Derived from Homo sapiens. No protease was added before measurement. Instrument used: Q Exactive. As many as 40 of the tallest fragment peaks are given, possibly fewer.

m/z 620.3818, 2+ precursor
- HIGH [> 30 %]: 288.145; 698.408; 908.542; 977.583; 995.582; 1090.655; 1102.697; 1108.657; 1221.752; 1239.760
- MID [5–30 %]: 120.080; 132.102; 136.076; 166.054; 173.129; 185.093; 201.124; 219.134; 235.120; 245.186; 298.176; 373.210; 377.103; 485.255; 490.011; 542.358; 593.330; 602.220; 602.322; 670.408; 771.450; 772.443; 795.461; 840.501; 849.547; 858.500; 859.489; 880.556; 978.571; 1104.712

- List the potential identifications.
  HPRPPIPLSLL (high)

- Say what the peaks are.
  132.102 = y1; 173.129 = internal LS-CO; 201.124 = internal LS; 235.120 = b2; 245.186 = y2; 298.176 = internal PLS; 373.210 = b3-H2O; 542.358 = y5; 698.408 = b6; 795.461 = b7; 849.547 = y8; 880.556 = a8; 908.542 = b8; 977.583 = b9-H2O; 995.582 = b9; 1090.655 = b10-H2O; 1102.697 = y10; 1108.657 = b10; 1239.760 = p

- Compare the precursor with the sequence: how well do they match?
  Against the calculated m/z of 620.3822, the error is -0.7 ppm.

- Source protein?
  IQ domain-containing protein K (IQCK, Q8N0W5), residues 202 to 212.

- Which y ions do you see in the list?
  y1, y2, y5, y8 and y10.

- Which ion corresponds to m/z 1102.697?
  You are looking at y10 at m/z 1102.697, which corresponds to the last 10 residues (PRPPIPLSLL), charge 1+.